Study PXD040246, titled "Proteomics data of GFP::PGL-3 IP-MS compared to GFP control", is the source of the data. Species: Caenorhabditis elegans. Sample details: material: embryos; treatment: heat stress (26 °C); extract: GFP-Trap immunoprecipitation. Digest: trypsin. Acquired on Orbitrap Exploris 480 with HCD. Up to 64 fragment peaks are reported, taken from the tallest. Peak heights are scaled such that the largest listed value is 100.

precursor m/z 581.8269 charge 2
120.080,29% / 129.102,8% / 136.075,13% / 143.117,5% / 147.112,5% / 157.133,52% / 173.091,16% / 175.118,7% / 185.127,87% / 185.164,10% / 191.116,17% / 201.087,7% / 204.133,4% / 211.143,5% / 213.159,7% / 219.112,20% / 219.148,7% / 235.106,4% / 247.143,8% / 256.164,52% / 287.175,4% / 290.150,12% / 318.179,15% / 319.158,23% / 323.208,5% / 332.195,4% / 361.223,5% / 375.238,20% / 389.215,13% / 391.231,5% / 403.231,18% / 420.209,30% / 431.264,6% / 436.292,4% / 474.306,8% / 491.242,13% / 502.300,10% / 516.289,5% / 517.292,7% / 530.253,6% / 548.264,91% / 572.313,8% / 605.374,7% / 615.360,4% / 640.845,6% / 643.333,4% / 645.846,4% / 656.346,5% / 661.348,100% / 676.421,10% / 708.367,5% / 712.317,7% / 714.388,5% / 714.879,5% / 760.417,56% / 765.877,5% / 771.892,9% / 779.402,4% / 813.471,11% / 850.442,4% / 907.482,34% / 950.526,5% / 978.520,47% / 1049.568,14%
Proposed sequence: LAAFVLGATD(cam)K [0.75]
Observed mass: 1161.639 Da
Fragment assignments: 120.080 imm. F, 129.102 y1-H2O, 147.112 y1, 157.133 a2, 173.091 AT internal, 185.127 b2, 185.164 VL-CO internal, 191.116 AF-CO internal, 213.159 VL internal, 219.112 AF internal, 219.148 FV-CO internal, 247.143 FV internal, 256.164 b3, 290.150 AAF internal, 318.179 AFV internal, 319.158 y2, 375.238 a4, 389.215 AAFV internal, 403.231 b4, 420.209 y3, 431.264 AFVL internal, 474.306 a5, 491.242 y4, 502.300 b5, 530.253 y5-H2O, 548.264 y5, 643.333 y6-H2O, 661.348 y6, 760.417 y7, 907.482 y8, 978.520 y9, 1049.568 y10